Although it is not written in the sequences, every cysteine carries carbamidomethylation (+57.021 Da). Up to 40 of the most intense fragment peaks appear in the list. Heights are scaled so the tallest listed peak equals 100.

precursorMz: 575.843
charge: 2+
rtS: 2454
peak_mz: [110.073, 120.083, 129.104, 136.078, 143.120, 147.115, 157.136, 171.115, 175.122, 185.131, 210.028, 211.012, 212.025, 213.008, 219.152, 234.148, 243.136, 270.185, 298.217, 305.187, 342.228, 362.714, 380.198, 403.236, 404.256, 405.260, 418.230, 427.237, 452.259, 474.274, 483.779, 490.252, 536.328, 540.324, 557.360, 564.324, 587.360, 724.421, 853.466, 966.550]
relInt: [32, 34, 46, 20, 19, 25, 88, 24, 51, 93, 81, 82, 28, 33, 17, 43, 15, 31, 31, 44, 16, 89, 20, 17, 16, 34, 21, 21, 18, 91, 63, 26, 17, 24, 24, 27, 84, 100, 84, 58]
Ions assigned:
175.122	y1 +R
403.236	y3 +VE
474.274	y4 +A
587.360	y5 +I
724.421	y6 +H
362.714	y6(2+)
853.466	y7 +E
427.237	y7(2+)
966.550	y8 +L
483.779	y8(2+)
540.324	y9(2+) +L
185.131	b2 +AL
298.217	b3 +L
564.324	b5 +EH
418.230	y7-18(2+)
157.136	a2
536.328	a5
143.120	int(AV-28)
171.115	int(AV)
243.136	int(LE)
380.198	int(LEH)
110.073	immonium H
Candidate: ALLEHIAVER
Confidence: 0.99
Close rivals: -
Chemical formula: C51H87N15O15
Theoretical neutral mass: 1149.6506 Da
Share of listed intensity explained: 63%
Bond coverage: 8 of 9
Source protein: CCA-adding enzyme (cca, A0A1D2KUV8)
Taxon: Brochothrix thermosphacta
Precursor neutral mass: 1149.671 Da
Order not shown by the fragments: V8-E9

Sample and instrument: Recorded for this sample: material: bacterial cells; medium: meat simulation medium; time: exponential growth phase. enzyme=trypsin. Spectra were recorded on Q Exactive HF-X using HCD fragmentation.